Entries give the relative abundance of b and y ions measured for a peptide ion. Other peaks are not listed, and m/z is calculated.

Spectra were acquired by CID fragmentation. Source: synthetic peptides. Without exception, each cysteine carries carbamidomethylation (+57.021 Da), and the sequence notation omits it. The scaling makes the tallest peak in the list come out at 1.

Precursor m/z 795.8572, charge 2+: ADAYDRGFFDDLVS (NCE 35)
m/z: 637.260 | I: 0.10 (b11^2)
m/z: 692.300 | I: 0.03 (b6)
m/z: 693.802 | I: 0.70 (b12^2)
m/z: 695.325 | I: 0.04 (y6)
m/z: 702.825 | I: 0.01 (y12^2)
m/z: 743.336 | I: 1.00 (b13^2)
m/z: 749.321 | I: 0.01 (b7)
m/z: 896.390 | I: 0.07 (b8)
m/z: 1043.458 | I: 0.06 (b9)
m/z: 1158.485 | I: 0.04 (b10)
m/z: 1170.543 | I: 0.01 (y10)
m/z: 1273.512 | I: 0.04 (b11)
m/z: 1386.596 | I: 0.16 (b12)

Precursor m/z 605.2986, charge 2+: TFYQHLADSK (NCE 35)
m/z: 234.145 | I: 0.59 (y2)
m/z: 249.123 | I: 0.21 (b2)
m/z: 335.680 | I: 0.04 (y6^2)
m/z: 339.156 | I: 0.03 (b5^2)
m/z: 349.172 | I: 0.16 (y3)
m/z: 395.698 | I: 0.01 (b6^2)
m/z: 399.709 | I: 0.01 (y7^2)
m/z: 412.187 | I: 0.11 (b3)
m/z: 420.209 | I: 0.21 (y4)
m/z: 431.216 | I: 0.04 (b7^2)
m/z: 481.241 | I: 0.70 (y8^2)
m/z: 532.246 | I: 0.14 (b9^2)
m/z: 533.293 | I: 0.22 (y5)
m/z: 540.245 | I: 0.09 (b4)
m/z: 554.775 | I: 0.12 (y9^2)
m/z: 670.352 | I: 0.45 (y6)
m/z: 677.304 | I: 0.09 (b5)
m/z: 790.388 | I: 0.21 (b6)
m/z: 798.410 | I: 0.18 (y7)
m/z: 861.425 | I: 0.13 (b7)
m/z: 961.474 | I: 0.64 (y8)
m/z: 976.452 | I: 1.00 (b8)
m/z: 1063.484 | I: 0.16 (b9)

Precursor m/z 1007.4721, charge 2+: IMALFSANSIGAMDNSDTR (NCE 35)
m/z: 316.169 | I: 0.01 (b3)
m/z: 391.194 | I: 0.01 (y3)
m/z: 429.253 | I: 0.02 (b4)
m/z: 478.226 | I: 0.03 (y4)
m/z: 576.321 | I: 0.05 (b5)
m/z: 592.269 | I: 0.08 (y5)
m/z: 663.353 | I: 0.02 (b6)
m/z: 707.295 | I: 0.26 (y6)
m/z: 734.391 | I: 0.06 (b7)
m/z: 793.349 | I: 0.02 (y15^2)
m/z: 838.336 | I: 0.25 (y7)
m/z: 848.433 | I: 0.07 (b8)
m/z: 849.891 | I: 0.05 (y16^2)
m/z: 885.410 | I: 0.03 (y17^2)
m/z: 909.373 | I: 0.19 (y8)
m/z: 935.466 | I: 0.10 (b9)
m/z: 950.930 | I: 0.01 (y18^2)
m/z: 966.395 | I: 1.00 (y9)
m/z: 1048.550 | I: 0.15 (b10)
m/z: 1079.479 | I: 0.21 (y10)
m/z: 1105.571 | I: 0.06 (b11)
m/z: 1166.511 | I: 0.21 (y11)
m/z: 1176.608 | I: 0.08 (b12)
m/z: 1280.554 | I: 0.24 (y12)
m/z: 1307.649 | I: 0.07 (b13)
m/z: 1351.591 | I: 0.13 (y13)
m/z: 1422.676 | I: 0.06 (b14)
m/z: 1438.623 | I: 0.28 (y14)
m/z: 1536.719 | I: 0.03 (b15)
m/z: 1585.691 | I: 0.12 (y15)
m/z: 1623.750 | I: 0.02 (b16)
m/z: 1698.775 | I: 0.01 (y16)
m/z: 1738.777 | I: 0.04 (b17)
m/z: 1839.825 | I: 0.02 (b18)

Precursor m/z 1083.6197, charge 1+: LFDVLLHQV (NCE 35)
m/z: 383.204 | I: 0.15 (y3)
m/z: 496.288 | I: 0.06 (y4)
m/z: 588.339 | I: 0.06 (b5)
m/z: 609.372 | I: 0.04 (y5)
m/z: 701.423 | I: 0.12 (b6)
m/z: 708.440 | I: 0.09 (y6)
m/z: 823.467 | I: 0.05 (y7)
m/z: 838.482 | I: 0.73 (b7)
m/z: 966.541 | I: 1.00 (b8)

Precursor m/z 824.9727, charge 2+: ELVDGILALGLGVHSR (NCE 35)
m/z: 243.134 | I: 0.04 (b2)
m/z: 262.151 | I: 0.04 (y2)
m/z: 342.202 | I: 0.02 (b3)
m/z: 399.210 | I: 0.19 (y3)
m/z: 455.267 | I: 0.02 (y9^2)
m/z: 457.229 | I: 0.04 (b4)
m/z: 498.278 | I: 0.21 (y4)
m/z: 514.251 | I: 0.04 (b5)
m/z: 555.300 | I: 0.53 (y5)
m/z: 596.862 | I: 0.36 (y12^2)
m/z: 627.335 | I: 0.15 (b6)
m/z: 654.375 | I: 0.19 (y13^2)
m/z: 668.384 | I: 0.19 (y6)
m/z: 694.401 | I: 0.17 (b14^2)
m/z: 703.909 | I: 0.13 (y14^2)
m/z: 725.405 | I: 1.00 (y7)
m/z: 737.917 | I: 0.04 (b15^2)
m/z: 740.419 | I: 0.60 (b7)
m/z: 760.451 | I: 0.11 (y15^2)
m/z: 811.456 | I: 0.28 (b8)
m/z: 838.489 | I: 0.43 (y8)
m/z: 909.526 | I: 0.51 (y9)
m/z: 924.540 | I: 0.19 (b9)
m/z: 981.562 | I: 0.13 (b10)
m/z: 1022.611 | I: 0.47 (y10)
m/z: 1094.646 | I: 0.13 (b11)
m/z: 1135.695 | I: 0.06 (y11)
m/z: 1151.667 | I: 0.06 (b12)
m/z: 1192.716 | I: 0.11 (y12)
m/z: 1250.735 | I: 0.09 (b13)
m/z: 1307.743 | I: 0.09 (y13)
m/z: 1387.794 | I: 0.09 (b14)
m/z: 1406.811 | I: 0.04 (y14)
m/z: 1474.826 | I: 0.04 (b15)

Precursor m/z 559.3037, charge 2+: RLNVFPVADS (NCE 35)
m/z: 221.077 | I: 0.11 (y2)
m/z: 292.114 | I: 0.08 (y3)
m/z: 315.690 | I: 0.01 (b5^2)
m/z: 364.216 | I: 0.08 (b6^2)
m/z: 384.235 | I: 0.05 (b3)
m/z: 413.750 | I: 0.12 (b7^2)
m/z: 449.269 | I: 0.17 (b8^2)
m/z: 483.304 | I: 0.33 (b4)
m/z: 488.235 | I: 0.65 (y5)
m/z: 506.782 | I: 0.74 (b9^2)
m/z: 630.372 | I: 1.00 (b5)
m/z: 635.304 | I: 0.23 (y6)
m/z: 727.425 | I: 0.01 (b6)
m/z: 734.372 | I: 0.01 (y7)
m/z: 826.493 | I: 0.42 (b7)
m/z: 848.415 | I: 0.03 (y8)
m/z: 897.531 | I: 0.46 (b8)
m/z: 1012.557 | I: 0.05 (b9)

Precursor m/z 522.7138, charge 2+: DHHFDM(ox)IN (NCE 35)
m/z: 246.145 | I: 0.08 (y2)
m/z: 253.093 | I: 0.05 (b2)
m/z: 390.152 | I: 0.05 (b3)
m/z: 393.180 | I: 0.07 (y3)
m/z: 396.671 | I: 0.01 (y6^2)
m/z: 400.145 | I: 0.40 (b6^2)
m/z: 456.687 | I: 1.00 (b7^2)
m/z: 465.200 | I: 0.05 (y7^2)
m/z: 508.207 | I: 0.09 (y4)
m/z: 537.220 | I: 0.04 (b4)
m/z: 652.247 | I: 0.07 (b5)
m/z: 655.276 | I: 0.03 (y5)
m/z: 792.334 | I: 0.05 (y6)
m/z: 799.283 | I: 0.27 (b6)
m/z: 912.367 | I: 0.39 (b7)